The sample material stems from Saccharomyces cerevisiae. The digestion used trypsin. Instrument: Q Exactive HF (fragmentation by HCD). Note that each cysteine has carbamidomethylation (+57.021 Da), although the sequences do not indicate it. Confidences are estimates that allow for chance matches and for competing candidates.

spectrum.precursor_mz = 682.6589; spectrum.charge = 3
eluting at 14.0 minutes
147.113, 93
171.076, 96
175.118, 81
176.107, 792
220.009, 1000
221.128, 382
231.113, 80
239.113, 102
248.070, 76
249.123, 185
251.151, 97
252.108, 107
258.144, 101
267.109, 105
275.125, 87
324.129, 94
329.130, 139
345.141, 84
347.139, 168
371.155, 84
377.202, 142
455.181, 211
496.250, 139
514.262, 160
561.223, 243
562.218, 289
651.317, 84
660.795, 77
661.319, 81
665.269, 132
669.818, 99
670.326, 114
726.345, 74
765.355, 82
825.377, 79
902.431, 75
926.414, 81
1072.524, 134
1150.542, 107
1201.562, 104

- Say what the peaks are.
  147.11	y1 +K
377.20	y3 +TE
514.26	y4 +H
651.32	y5 +H
765.36	y6 +N
902.43	y7 +H
1072.52	y9 +GL
1201.56	y10 +E
669.82	y11²⁺ +H
249.12	b2 +FT
258.14	y2-H2O
496.25	y4-H2O
231.11	b2-H2O
221.13	a2
324.13	HEG internal
329.13	CSV-H2O internal
347.14	CSV internal

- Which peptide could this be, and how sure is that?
  FTCSVLHEGLHNHHTEK - confident